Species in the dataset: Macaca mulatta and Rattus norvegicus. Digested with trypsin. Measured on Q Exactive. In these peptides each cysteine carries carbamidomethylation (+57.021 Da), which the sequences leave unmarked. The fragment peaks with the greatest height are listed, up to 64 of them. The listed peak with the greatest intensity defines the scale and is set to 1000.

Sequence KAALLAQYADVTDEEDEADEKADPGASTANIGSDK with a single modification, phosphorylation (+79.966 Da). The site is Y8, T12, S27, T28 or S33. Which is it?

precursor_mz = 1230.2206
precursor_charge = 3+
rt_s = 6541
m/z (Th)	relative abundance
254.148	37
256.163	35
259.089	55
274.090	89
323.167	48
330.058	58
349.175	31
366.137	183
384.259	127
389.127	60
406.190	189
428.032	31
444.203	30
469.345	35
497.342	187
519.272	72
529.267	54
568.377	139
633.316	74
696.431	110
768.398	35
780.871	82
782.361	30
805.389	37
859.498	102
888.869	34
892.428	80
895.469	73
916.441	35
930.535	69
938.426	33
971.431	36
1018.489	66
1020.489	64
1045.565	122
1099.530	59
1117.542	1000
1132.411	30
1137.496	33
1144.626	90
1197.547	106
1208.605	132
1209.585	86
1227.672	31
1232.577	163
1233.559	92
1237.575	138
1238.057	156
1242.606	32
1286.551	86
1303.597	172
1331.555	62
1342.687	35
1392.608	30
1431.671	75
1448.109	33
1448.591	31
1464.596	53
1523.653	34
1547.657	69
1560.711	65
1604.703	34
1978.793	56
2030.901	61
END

On the basis of b8 at 859.498, b10 at 1045.565 and b11 at 1144.626, the site that fits is T12, not Y8. With the modification on T12 there is a fit to y12 at 1117.542, y13 at 1232.577 and y14 at 1303.597; with it on S27 there is not. Modification at T12 explains y12 at 1117.542, y13 at 1232.577 and y14 at 1303.597; modification at T28 does not. T12 carries the modification: KAALLAQYADVT[Phospho]DEEDEADEKADPGASTANIGSDK.

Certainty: 0.99
Ions assigned: 1117.542 is y12, 406.190 is y4, 497.342 is b5, 1303.597 is y14, 1232.577 is y13, 568.377 is b6, 384.259 is b4, 1045.565 is b10, 696.431 is b7, 1197.547 is precursor-98^3, 859.498 is b8, 1144.626 is b11, 1286.551 is b23^2, 780.871 is y16^2, 892.428 is y9, 633.316 is y6, 519.272 is y5, 1547.657 is y30-98^2, 930.535 is b9, 1020.489 is y11, 2030.901 is b19-98, 1099.530 is y12-18, 259.089 is int. EE, 805.389 is y8, 254.148 is b3-17, 469.345 is a5, 256.163 is int. AAL, 1342.687 is b13-98, 1448.109 is y28-98^2, 938.426 is y19^2, 349.175 is y3, 1227.672 is b12-98, 444.203 is int. ADEK